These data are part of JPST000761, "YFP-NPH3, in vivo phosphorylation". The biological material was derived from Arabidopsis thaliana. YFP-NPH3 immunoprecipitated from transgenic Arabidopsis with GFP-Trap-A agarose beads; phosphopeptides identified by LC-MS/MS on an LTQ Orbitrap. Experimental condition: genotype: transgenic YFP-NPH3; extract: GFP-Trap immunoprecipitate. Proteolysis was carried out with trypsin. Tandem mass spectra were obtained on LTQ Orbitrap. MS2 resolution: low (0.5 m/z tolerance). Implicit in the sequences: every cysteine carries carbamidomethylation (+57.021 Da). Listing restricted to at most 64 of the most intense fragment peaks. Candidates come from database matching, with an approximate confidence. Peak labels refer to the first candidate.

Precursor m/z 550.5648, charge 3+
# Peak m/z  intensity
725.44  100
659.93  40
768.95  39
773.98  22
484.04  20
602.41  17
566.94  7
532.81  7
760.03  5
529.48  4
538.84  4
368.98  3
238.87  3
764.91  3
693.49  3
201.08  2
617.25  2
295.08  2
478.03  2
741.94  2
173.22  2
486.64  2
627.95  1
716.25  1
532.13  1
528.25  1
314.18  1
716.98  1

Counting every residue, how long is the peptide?
Residues: 14.

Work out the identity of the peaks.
[(725.44, "y(12)++"), (659.93, "y(11)++"), (768.95, "y(13)++"), (484.04, "y(12)+++"), (602.41, "y(10)++"), (566.94, "y(9)++"), (760.03, "y(13)-H2O++"), (201.08, "b(2)"), (617.25, "y(5)")]

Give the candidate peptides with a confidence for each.
  LSMDACM[Oxidation]HAAQNER (near certain, 98%)

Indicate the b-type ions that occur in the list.
b2.

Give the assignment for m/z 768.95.
m/z 768.95 is labelled y(13)++, which refers to the last 13 residues (SMDACMHAAQNER), charge 2+.